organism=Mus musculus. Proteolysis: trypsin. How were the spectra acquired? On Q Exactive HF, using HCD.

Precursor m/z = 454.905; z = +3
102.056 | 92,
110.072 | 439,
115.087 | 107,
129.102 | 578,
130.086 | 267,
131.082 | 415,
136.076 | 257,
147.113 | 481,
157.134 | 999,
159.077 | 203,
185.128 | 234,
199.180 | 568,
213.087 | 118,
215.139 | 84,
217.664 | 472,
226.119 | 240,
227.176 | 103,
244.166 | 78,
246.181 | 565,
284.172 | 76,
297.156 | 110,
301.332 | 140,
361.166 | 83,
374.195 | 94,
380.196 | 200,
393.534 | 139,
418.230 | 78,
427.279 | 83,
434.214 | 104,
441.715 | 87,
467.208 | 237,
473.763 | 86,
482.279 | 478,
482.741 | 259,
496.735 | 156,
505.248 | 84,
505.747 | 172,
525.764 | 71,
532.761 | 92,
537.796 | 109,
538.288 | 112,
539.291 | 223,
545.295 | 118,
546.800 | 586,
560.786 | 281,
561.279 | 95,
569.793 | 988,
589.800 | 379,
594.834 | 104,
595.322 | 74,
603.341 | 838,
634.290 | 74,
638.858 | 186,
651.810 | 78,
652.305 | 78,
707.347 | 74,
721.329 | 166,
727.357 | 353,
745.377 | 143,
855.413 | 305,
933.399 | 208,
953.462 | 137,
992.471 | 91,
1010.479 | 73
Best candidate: ALPQAHAESPDVK, 99%
Modifications: none; Bonds covered: 7 of 12; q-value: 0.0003; Protein match: Spectrin beta chain, non-erythrocytic 1 (Sptbn1, Q62261); Protein positions: 809-821; Observed mass: 1361.693 Da
Identified fragments:
102.056 | 92 "imm. E",
110.072 | 439 "imm. H",
115.087 | 107 "?",
129.102 | 578 "y1-H2O",
130.086 | 267 "y1-NH3",
131.082 | 415 "?",
136.076 | 257 "?",
147.113 | 481 "y1",
157.134 | 999 "a2",
159.077 | 203 "?",
185.128 | 234 "b2",
199.180 | 568 "?",
213.087 | 118 "?",
215.139 | 84 "?",
217.664 | 472 "?",
226.119 | 240 "?",
227.176 | 103 "?",
244.166 | 78 "?",
246.181 | 565 "y2",
284.172 | 76 "?",
297.156 | 110 "int. PQA",
301.332 | 140 "?",
361.166 | 83 "?",
374.195 | 94 "?",
380.196 | 200 "?",
393.534 | 139 "y11³⁺",
418.230 | 78 "?",
427.279 | 83 "?",
434.214 | 104 "int. PQAH",
441.715 | 87 "y8²⁺",
467.208 | 237 "?",
473.763 | 86 "?",
482.279 | 478 "?",
482.741 | 259 "?",
496.735 | 156 "?",
505.248 | 84 "int. PQAHA",
505.747 | 172 "?",
525.764 | 71 "?",
532.761 | 92 "y10-NH3²⁺",
537.796 | 109 "?",
538.288 | 112 "?",
539.291 | 223 "?",
545.295 | 118 "y5",
546.800 | 586 "?",
560.786 | 281 "?",
561.279 | 95 "?",
569.793 | 988 "?",
589.800 | 379 "y11²⁺",
594.834 | 104 "?",
595.322 | 74 "?",
603.341 | 838 "?",
634.290 | 74 "int. PQAHAE",
638.858 | 186 "?",
651.810 | 78 "?",
652.305 | 78 "?",
707.347 | 74 "?",
721.329 | 166 "?",
727.357 | 353 "y7-H2O",
745.377 | 143 "y7",
855.413 | 305 "?",
933.399 | 208 "?",
953.462 | 137 "y9",
992.471 | 91 "?",
1010.479 | 73 "?"